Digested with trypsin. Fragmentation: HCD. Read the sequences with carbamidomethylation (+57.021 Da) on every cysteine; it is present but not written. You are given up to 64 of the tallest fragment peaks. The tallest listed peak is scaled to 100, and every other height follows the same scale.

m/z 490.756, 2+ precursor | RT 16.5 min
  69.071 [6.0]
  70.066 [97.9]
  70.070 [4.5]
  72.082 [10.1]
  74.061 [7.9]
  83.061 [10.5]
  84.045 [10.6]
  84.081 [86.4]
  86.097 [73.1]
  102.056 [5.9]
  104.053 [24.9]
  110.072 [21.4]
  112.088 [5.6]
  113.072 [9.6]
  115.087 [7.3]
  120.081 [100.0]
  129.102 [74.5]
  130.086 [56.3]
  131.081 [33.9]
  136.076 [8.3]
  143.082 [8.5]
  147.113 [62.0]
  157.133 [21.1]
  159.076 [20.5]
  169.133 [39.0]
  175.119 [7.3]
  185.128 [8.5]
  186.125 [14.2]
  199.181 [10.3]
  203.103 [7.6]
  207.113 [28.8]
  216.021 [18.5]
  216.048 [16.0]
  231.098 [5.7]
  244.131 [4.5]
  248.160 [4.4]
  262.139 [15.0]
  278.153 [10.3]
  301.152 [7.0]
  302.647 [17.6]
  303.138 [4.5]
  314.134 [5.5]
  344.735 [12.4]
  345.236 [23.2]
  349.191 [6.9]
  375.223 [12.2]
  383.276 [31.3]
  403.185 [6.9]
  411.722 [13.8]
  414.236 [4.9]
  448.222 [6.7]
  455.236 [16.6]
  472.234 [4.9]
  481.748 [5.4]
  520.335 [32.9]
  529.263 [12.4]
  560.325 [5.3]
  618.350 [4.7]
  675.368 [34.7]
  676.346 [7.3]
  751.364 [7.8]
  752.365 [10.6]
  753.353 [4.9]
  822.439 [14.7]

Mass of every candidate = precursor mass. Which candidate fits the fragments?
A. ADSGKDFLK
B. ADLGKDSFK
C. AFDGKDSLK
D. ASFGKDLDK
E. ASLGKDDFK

Candidate D. Matched b and y ions stand at 2 for A, 2 for B, 2 for C, 9 for D and 5 for E.

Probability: 0.99
Fragment ions:
* 120.081 = imm F
* 84.081 = imm K-17
* 129.102 = y1-18
* 86.097 = imm L/I
* 147.113 = y1
* 130.086 = y1-17
* 675.368 = y6
* 131.081 = a2
* 159.076 = b2
* 455.236 = y8^2
* 262.139 = y2
* 822.439 = y7
* 411.722 = y7^2
* 375.223 = y3
* 278.153 = a3
* 301.152 = internal GKD
* 448.222 = internal FGKD
* 481.748 = p-18^2
* 414.236 = internal GKDL
* 472.234 = y4-18
* 618.350 = y5
* 244.131 = y2-18
Looks chimeric with: IIRHPVTTEAAMK/3 at m/z 489.61, with y3 349.191, b3 383.276, b4 520.335, y7 751.364